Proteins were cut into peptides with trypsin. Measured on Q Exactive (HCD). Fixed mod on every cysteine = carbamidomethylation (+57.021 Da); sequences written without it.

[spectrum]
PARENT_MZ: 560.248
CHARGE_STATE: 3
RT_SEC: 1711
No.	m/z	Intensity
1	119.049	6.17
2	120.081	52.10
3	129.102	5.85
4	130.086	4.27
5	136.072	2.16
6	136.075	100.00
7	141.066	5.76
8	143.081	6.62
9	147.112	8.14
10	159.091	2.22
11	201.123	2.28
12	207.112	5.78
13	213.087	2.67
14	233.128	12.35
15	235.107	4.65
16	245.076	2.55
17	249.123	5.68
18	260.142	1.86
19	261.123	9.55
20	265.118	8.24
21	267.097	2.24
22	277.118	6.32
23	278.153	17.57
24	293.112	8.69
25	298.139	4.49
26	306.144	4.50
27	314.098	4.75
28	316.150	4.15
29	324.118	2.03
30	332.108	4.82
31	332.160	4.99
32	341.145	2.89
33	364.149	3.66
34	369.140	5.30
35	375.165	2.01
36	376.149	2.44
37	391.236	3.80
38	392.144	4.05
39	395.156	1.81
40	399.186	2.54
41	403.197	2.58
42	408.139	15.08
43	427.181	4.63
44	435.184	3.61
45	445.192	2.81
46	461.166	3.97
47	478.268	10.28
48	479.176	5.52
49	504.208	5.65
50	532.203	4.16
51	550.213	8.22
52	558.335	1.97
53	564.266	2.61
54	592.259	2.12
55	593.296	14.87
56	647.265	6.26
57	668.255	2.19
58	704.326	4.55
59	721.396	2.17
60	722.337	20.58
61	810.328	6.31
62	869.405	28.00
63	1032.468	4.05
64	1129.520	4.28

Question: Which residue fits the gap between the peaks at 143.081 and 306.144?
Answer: Here the gap is 163.063, a match for tyrosine (Y) with its residue mass of 163.063.

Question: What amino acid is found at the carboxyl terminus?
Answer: K, lysine.

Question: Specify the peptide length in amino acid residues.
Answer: 14 residues in total.

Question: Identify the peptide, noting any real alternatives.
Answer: {"AAYEDPYFEDSLMK": "99%"}

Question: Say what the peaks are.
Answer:
Y immonium: 136.075
F immonium: 120.081
y7: 869.405
y6: 722.337
y2: 278.153
int YED: 408.139
y5: 593.296
y4: 478.268
y2-NH3: 261.123
int YE: 293.112
int YE-CO: 265.118
b5: 550.213
y1: 147.112
b2: 143.081
int FE: 277.118
b7: 810.328
b6: 647.265
y1-H2O: 129.102
int AY-CO: 207.112
int FE-CO: 249.123
int AYED: 479.176
int EDS: 332.108
int EDS-H2O: 314.098
int AY: 235.107
y6-H2O: 704.326
b3: 306.144
int DSL-H2O: 298.139
y9: 1129.520
y1-NH3: 130.086
b5-H2O: 532.203
int DSL: 316.150
int FED: 392.144
y8: 1032.468
y3: 391.236
int AYE: 364.149
b4: 435.184
int EDSL: 445.192
int DP: 213.087
int ED: 245.076
int DPY: 376.149
int SL: 201.123
y2-H2O: 260.142

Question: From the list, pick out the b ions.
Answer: b2, b3, b4, b5, b6 and b7.

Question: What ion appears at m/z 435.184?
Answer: mz=435.184; ion=b4; description=the first 4 residues (AAYE), charge 1+